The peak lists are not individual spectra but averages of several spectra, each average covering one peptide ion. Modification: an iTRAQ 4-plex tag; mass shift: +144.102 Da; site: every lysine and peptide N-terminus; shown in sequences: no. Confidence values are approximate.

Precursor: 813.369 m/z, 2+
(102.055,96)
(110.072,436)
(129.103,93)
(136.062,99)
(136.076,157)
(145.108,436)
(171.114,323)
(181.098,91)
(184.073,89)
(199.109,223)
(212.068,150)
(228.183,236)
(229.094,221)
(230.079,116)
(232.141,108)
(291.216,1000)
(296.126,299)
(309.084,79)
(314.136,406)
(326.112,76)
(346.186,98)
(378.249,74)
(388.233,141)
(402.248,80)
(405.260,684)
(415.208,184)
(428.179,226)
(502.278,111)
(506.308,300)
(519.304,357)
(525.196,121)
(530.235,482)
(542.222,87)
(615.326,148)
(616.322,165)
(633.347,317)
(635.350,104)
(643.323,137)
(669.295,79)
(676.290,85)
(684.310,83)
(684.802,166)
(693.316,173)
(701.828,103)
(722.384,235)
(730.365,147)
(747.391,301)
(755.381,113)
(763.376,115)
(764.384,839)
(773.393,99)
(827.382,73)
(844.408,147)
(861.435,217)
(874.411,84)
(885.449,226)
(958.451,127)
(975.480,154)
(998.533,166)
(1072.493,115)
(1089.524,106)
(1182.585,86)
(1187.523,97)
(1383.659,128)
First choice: SNS[Phospho]DIYSESQK (prob. 0.99)
Modified residues: phosphorylation on S3 | Formula: C59[13C]6H105N16[15N]2O28P | Share of listed intensity explained: 37% | Backbone bonds with an ion: 8 of 10 | Protein: Glideosome-associated protein 45 (GAP45, Q8I5I8) | Protein's organism: Plasmodium falciparum | Order taken from the database: S3-D4, S9-Q10
Ion assignments: 102.055 is immonium E | 136.076 is immonium Y | 145.108 is whole tag | 232.141 is b1 | 291.216 is y1 | 346.186 is b2 | 402.248 is y2-NH3 | 415.208 is b3-H3PO4 | 506.308 is y3 | 530.235 is b4-H3PO4 | 635.350 is y4 | 643.323 is b5-H3PO4 | 722.384 is y5 | 764.384 is precursor-H3PO4^2+ | 885.449 is y6 | 998.533 is y7 | 1182.585 is y9-H3PO4

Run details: The sample was taken from Plasmodium falciparum. MS2 fragmentation method: HCD.